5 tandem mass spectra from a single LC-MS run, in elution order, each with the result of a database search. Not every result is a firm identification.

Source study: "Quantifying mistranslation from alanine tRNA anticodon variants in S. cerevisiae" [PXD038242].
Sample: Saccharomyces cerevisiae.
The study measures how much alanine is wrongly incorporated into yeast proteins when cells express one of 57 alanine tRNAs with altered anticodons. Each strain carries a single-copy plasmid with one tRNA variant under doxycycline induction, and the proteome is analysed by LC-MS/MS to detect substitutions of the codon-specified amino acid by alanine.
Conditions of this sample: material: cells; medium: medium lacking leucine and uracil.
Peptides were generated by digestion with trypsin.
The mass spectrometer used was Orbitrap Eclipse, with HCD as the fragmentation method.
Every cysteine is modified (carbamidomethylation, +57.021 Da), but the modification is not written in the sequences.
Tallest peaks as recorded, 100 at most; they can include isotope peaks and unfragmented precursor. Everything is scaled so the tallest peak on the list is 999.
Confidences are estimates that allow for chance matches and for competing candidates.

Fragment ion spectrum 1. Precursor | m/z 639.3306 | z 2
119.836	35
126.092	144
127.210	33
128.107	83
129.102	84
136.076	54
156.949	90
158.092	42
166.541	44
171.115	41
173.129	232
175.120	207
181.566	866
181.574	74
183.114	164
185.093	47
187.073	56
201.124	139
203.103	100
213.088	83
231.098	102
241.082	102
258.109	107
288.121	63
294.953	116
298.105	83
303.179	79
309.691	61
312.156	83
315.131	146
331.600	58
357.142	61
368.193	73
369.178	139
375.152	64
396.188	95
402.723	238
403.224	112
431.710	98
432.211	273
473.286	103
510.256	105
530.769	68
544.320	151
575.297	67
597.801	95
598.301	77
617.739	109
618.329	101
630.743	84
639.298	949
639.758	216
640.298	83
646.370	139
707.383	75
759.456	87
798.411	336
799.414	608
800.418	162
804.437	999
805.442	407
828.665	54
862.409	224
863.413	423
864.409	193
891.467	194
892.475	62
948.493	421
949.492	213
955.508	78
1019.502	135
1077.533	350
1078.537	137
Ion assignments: 175.120 -> y(1) +R, 303.179 -> y(2) +Q, 473.286 -> y(3) +K(ac), 544.320 -> y(4) +A, 707.383 -> y(5) +Y, 804.437 -> y(6) +P, 402.723 -> y(6)++, 891.467 -> y(7) +S, 948.493 -> y(8) +G, 1077.533 -> y(9) +E, 201.124 -> b(2) +VT, 158.092 -> y(1)-NH3, 183.114 -> b(2)-H2O, 312.156 -> b(3)-H2O, 369.178 -> b(4)-H2O, 173.129 -> a(2), 288.121 -> internal TEG, 375.152 -> internal TEGS, 126.092 -> Imm-K(ac)-NH3, 136.076 -> Imm-Y, 403.224 -> y(6)++ isotope, 805.442 -> y(6) isotope, 892.475 -> y(7) isotope, 949.492 -> y(8) isotope, 1078.537 -> y(9) isotope
Proposed peptide: VTEGSPYAK(ac)QR (near certain)

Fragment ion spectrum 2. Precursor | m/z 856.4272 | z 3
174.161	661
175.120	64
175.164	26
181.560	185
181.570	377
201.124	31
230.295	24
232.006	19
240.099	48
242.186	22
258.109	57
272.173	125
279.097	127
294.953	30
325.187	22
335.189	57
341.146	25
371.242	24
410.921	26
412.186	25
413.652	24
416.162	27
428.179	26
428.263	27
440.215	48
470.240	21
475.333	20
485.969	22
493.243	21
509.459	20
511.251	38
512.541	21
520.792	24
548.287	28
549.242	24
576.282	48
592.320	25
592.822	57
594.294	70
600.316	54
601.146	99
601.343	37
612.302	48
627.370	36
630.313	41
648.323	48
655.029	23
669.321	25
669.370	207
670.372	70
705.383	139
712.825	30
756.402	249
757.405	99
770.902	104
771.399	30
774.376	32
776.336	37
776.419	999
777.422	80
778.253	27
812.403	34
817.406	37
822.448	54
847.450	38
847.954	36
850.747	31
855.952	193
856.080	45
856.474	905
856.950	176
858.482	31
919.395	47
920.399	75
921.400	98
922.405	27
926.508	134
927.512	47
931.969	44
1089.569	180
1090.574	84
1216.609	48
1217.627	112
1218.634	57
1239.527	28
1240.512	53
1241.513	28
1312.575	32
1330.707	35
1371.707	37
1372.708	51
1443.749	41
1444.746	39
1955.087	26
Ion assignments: 175.120 -> y(1) +R, 272.173 -> y(2) +P, 371.242 -> y(3) +V, 669.370 -> y(6) +PSN, 335.189 -> y(6)++, 756.402 -> y(7) +S, 926.508 -> y(8) +K(ac), 1089.569 -> y(9) +Y, 1217.627 -> y(10) +Q, 1330.707 -> y(11) +I, 931.969 -> y(17)++, 600.316 -> y(10)-H2O++, 258.109 -> b(3)-H2O, 850.747 -> precursor-NH3+++, 670.372 -> y(6) isotope, 757.405 -> y(7) isotope, 927.512 -> y(8) isotope, 1090.574 -> y(9) isotope, 1218.634 -> y(10) isotope
Proposed peptide: SSTVTAGTPSSSSSIQYK(ac)SPSNVPR (likely); SSTVTATGPSSSSSIQYK(ac)SPSNVPR (long shot)
Two adjacent residues could be the other way round.

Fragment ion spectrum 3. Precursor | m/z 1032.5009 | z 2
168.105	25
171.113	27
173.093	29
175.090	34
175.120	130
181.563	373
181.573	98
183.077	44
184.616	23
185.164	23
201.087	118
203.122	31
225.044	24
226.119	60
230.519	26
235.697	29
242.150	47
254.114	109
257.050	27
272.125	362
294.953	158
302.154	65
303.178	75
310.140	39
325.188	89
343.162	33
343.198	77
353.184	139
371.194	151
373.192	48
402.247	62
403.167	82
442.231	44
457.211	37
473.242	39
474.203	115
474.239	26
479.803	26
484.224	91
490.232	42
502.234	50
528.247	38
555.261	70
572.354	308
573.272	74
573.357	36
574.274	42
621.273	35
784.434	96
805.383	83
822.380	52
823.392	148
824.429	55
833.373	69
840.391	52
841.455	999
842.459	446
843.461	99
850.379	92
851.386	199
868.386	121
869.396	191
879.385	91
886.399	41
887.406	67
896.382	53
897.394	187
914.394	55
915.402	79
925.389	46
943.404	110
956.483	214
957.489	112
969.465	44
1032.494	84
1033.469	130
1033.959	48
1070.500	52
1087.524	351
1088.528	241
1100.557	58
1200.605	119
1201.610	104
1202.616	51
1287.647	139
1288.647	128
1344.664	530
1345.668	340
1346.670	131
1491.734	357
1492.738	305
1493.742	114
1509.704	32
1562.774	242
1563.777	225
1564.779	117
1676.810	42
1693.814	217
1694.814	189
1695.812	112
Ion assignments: 175.120 -> y(1) +R, 303.178 -> y(2) +Q, 402.247 -> y(3) +V, 572.354 -> y(4) +K(ac), 784.434 -> y(6) +PD, 841.455 -> y(7) +G, 956.483 -> y(8) +D, 1087.524 -> y(9) +M, 1200.605 -> y(10) +I, 1287.647 -> y(11) +S, 1344.664 -> y(12) +G, 1491.734 -> y(13) +F, 1562.774 -> y(14) +A, 1693.814 -> y(15) +M, 201.087 -> b(2) +EA, 272.125 -> b(3) +A, 371.194 -> b(4) +V, 502.234 -> b(5) +M, 573.272 -> b(6) +A, 824.429 -> y(7)-NH3, 1070.500 -> y(9)-NH3, 183.077 -> b(2)-H2O, 254.114 -> b(3)-H2O, 353.184 -> b(4)-H2O, 484.224 -> b(5)-H2O, 555.261 -> b(6)-H2O, 173.093 -> a(2), 343.198 -> a(4), 474.239 -> a(5), 171.113 -> internal AV, 242.150 -> internal AAV, 302.154 -> internal AVM, 373.192 -> internal AAVM, 573.357 -> y(4) isotope, 574.274 -> b(6) isotope, 842.459 -> y(7) isotope, 843.461 -> y(7) 2nd isotope, 957.489 -> y(8) isotope, 1088.528 -> y(9) isotope, 1201.610 -> y(10) isotope, 1202.616 -> y(10) 2nd isotope, 1288.647 -> y(11) isotope, 1345.668 -> y(12) isotope, 1346.670 -> y(12) 2nd isotope, 1492.738 -> y(13) isotope, 1493.742 -> y(13) 2nd isotope, 1563.777 -> y(14) isotope, 1564.779 -> y(14) 2nd isotope, 1694.814 -> y(15) isotope, 1695.812 -> y(15) 2nd isotope
Proposed peptide: EAAVMAFGSIMDGPDK(ac)VQR (near certain)

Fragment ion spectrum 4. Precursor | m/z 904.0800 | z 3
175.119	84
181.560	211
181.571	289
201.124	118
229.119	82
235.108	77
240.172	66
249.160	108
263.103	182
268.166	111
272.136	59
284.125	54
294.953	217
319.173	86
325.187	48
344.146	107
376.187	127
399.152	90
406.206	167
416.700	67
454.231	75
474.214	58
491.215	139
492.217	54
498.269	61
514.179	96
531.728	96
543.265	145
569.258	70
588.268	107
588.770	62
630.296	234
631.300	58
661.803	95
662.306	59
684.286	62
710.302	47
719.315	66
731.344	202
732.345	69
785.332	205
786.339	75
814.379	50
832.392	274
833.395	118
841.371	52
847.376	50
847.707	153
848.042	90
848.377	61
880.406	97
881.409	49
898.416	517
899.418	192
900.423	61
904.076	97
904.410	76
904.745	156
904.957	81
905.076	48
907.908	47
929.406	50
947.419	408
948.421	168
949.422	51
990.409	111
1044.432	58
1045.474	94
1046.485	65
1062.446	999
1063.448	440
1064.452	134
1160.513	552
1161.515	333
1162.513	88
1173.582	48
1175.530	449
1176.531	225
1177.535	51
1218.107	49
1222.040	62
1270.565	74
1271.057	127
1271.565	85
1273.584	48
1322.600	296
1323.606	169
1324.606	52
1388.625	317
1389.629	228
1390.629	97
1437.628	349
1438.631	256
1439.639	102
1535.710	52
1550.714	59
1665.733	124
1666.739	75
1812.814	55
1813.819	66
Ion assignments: 175.119 -> y(1) +R, 319.173 -> y(3) +GS, 406.206 -> y(4) +S, 543.265 -> y(5) +H, 272.136 -> y(5)++, 630.296 -> y(6) +S, 731.344 -> y(7) +T, 832.392 -> y(8) +T, 416.700 -> y(8)++, 947.419 -> y(9) +D, 474.214 -> y(9)++, 1062.446 -> y(10) +D, 531.728 -> y(10)++, 1175.530 -> y(11) +L, 588.268 -> y(11)++, 1322.600 -> y(12) +F, 661.803 -> y(12)++, 1437.628 -> y(13) +D, 719.315 -> y(13)++, 1550.714 -> y(14) +I, 1665.733 -> y(15) +D, 1812.814 -> y(16) +F, 1222.040 -> y(22)++, 1270.565 -> y(23)++ +P, 847.376 -> y(23)+++, 268.166 -> b(2) +(ac)-KP, 325.187 -> b(3) +G, 454.231 -> b(4) +E, 569.258 -> b(5) +D, 684.286 -> b(6) +D, 785.332 -> b(7) +T, 898.416 -> b(8) +L, 1160.513 -> b(10) +FD, 1388.625 -> b(12) +ID, 814.379 -> y(8)-H2O, 929.406 -> y(9)-H2O, 1044.432 -> y(10)-H2O, 880.406 -> b(8)-H2O, 240.172 -> a(2), 904.076 -> precursor+++, 201.124 -> internal DI-CO, 229.119 -> internal DI, 235.108 -> internal FD-CO, 263.103 -> internal FD, 284.125 -> internal PGE, 344.146 -> internal DID, 376.187 -> internal LFD, 399.152 -> internal PGED, 491.215 -> internal FDID, 514.179 -> internal PGEDD, 492.217 -> internal FDID isotope, 588.770 -> y(11)++ isotope, 631.300 -> y(6) isotope, 662.306 -> y(12)++ isotope, 732.345 -> y(7) isotope, 786.339 -> b(7) isotope, 833.395 -> y(8) isotope, 881.409 -> b(8)-H2O isotope, 899.418 -> b(8) isotope, 900.423 -> b(8) 2nd isotope, 904.410 -> precursor+++ isotope, 904.745 -> precursor+++ 2nd isotope, 905.076 -> precursor+++ 3rd isotope, 948.421 -> y(9) isotope, 949.422 -> y(9) 2nd isotope, 1063.448 -> y(10) isotope, 1064.452 -> y(10) 2nd isotope, 1161.515 -> b(10) isotope, 1162.513 -> b(10) 2nd isotope, 1176.531 -> y(11) isotope, 1177.535 -> y(11) 2nd isotope, 1271.057 -> y(23)++ isotope, 1271.565 -> y(23)++ 2nd isotope, 1323.606 -> y(12) isotope, 1324.606 -> y(12) 2nd isotope, 1389.629 -> b(12) isotope, 1390.629 -> b(12) 2nd isotope, 1438.631 -> y(13) isotope, 1439.639 -> y(13) 2nd isotope, 1666.739 -> y(15) isotope, 1813.819 -> y(16) isotope
Proposed peptide: (ac)-KPGEDDTLFDIDFLDDTTSHSGSR (near certain)

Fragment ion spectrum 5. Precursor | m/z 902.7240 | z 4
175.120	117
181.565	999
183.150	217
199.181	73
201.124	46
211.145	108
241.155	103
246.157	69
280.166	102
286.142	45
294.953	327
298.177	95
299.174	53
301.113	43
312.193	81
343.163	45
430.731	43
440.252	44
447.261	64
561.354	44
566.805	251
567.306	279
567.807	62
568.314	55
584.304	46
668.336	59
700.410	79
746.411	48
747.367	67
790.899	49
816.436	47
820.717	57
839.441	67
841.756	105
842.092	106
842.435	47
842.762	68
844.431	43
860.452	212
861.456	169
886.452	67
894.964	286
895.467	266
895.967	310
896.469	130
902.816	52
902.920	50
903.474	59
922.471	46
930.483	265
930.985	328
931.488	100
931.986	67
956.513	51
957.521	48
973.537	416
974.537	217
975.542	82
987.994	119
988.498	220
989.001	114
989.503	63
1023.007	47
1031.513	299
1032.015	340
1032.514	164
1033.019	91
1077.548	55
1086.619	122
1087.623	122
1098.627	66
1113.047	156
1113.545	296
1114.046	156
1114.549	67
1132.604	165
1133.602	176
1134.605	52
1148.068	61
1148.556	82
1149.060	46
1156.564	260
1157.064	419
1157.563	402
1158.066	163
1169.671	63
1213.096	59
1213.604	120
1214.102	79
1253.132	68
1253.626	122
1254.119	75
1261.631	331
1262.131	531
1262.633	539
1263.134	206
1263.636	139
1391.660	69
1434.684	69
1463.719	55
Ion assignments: 175.120 -> y(1) +R, 839.441 -> y(7), 1132.604 -> y(9) +HR, 566.805 -> y(9)++, 894.964 -> y(15)++, 930.483 -> y(16)++ +A, 987.994 -> y(17)++ +D, 1031.513 -> y(18)++ +S, 1113.047 -> y(19)++ +Y, 1156.564 -> y(20)++ +S, 1213.096 -> y(21)++ +L, 1261.631 -> y(22)++ +P, 746.411 -> b(6), 860.452 -> b(7) +N, 430.731 -> b(7)++, 973.537 -> b(8) +L, 1086.619 -> b(9) +L, 886.452 -> y(15)-NH3++, 1023.007 -> y(18)-NH3++, 1253.132 -> y(22)-NH3++, 956.513 -> b(8)-NH3, 199.181 -> a(2), 280.166 -> internal PLS-H2O, 298.177 -> internal PLS, 301.113 -> internal GEN, 447.261 -> internal IYK(ac), 567.306 -> y(9)++ isotope, 567.807 -> y(9)++ 2nd isotope, 568.314 -> y(9)++ 3rd isotope, 861.456 -> b(7) isotope, 895.467 -> y(15)++ isotope, 895.967 -> y(15)++ 2nd isotope, 896.469 -> y(15)++ 3rd isotope, 930.985 -> y(16)++ isotope, 931.488 -> y(16)++ 2nd isotope, 931.986 -> y(16)++ 3rd isotope, 957.521 -> b(8)-NH3 isotope, 974.537 -> b(8) isotope, 975.542 -> b(8) 2nd isotope, 988.498 -> y(17)++ isotope, 989.001 -> y(17)++ 2nd isotope, 989.503 -> y(17)++ 3rd isotope, 1032.015 -> y(18)++ isotope, 1032.514 -> y(18)++ 2nd isotope, 1033.019 -> y(18)++ 3rd isotope, 1087.623 -> b(9) isotope, 1113.545 -> y(19)++ isotope, 1114.046 -> y(19)++ 2nd isotope, 1114.549 -> y(19)++ 3rd isotope, 1133.602 -> y(9) isotope, 1134.605 -> y(9) 2nd isotope, 1157.064 -> y(20)++ isotope, 1157.563 -> y(20)++ 2nd isotope, 1158.066 -> y(20)++ 3rd isotope, 1213.604 -> y(21)++ isotope, 1214.102 -> y(21)++ 2nd isotope, 1253.626 -> y(22)-NH3++ isotope, 1254.119 -> y(22)-NH3++ 2nd isotope, 1262.131 -> y(22)++ isotope, 1262.633 -> y(22)++ 2nd isotope, 1263.134 -> y(22)++ 3rd isotope
Proposed peptide: IIYK(ac)GENLLPLSYSDAPIMISDHRPVYAAYR (very likely); (ac)-IIYKGENLLPLSYSDAPIMISDHRPVYAAYR (long shot)
Localization is not certain.